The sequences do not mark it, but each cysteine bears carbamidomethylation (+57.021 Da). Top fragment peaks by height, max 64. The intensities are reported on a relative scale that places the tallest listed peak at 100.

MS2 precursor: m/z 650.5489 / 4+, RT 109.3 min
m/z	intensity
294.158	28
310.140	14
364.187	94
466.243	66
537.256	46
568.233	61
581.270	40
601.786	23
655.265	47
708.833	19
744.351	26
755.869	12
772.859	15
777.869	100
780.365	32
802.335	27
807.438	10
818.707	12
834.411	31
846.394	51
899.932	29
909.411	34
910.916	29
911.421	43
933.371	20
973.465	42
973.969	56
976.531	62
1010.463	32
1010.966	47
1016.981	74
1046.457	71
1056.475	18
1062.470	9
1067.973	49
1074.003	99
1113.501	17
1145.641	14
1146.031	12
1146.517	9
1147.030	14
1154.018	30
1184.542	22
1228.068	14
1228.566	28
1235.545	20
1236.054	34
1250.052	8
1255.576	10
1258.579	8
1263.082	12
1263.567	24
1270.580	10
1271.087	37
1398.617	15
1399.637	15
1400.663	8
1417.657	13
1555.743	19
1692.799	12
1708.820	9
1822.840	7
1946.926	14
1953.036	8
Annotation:
- y8, 1062.470
- z2, 294.158
- z4, 568.233
- z5, 655.265
- z6, 802.335
- z7, 933.371
- z8, 1046.457
- z9²⁺, 601.786
- z11²⁺, 708.833
- z12²⁺, 744.351
- z13²⁺, 772.859
- z14²⁺, 846.394
- z15²⁺, 910.916
- z17²⁺, 1010.463
- z18²⁺, 1067.973
- z19²⁺, 1146.031
- z20³⁺, 818.707
- c2, 310.140
- c3, 466.243
- c4, 581.270
- c6, 780.365
- c7, 909.411
- c8, 1056.475
- c9, 1113.501
- c10, 1184.542
- c12, 1398.617
- c13²⁺, 777.869
- c14²⁺, 834.411
- c15²⁺, 899.932
- c16²⁺, 973.465
- c17²⁺, 1016.981
- c18²⁺, 1074.003
- c19²⁺, 1154.018
- c20²⁺, 1235.545
- z11+H, 1417.657
- z14+H, 1692.799
- z15²⁺ M+1, 911.421
- c16²⁺ M+1, 973.969
- z17²⁺ M+1, 1010.966
- c20²⁺ M+1, 1236.054
Potential peptides: {"EYRDAQEFGADVRLMFSNCYK": "99%"}
Modifications: only the fixed ones
Mass error: +1.3 ppm
Cleavages seen: 18 of 20
Organism: Homo sapiens
Observed mass: 2598.166 Da
Order taken from the database: A5-Q6, D11-V12

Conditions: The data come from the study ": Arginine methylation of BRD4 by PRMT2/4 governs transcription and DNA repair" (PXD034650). The sample was taken from Homo sapiens. Sample details: strain: HEK293T; material: Myc-BRD4 immunoprecipitate gel band; genotype: overexpression of Myc-BRD4. The peptides come from proteins digested with trypsin. Fragmentation by ETD; spectra measured on Orbitrap Fusion Lumos.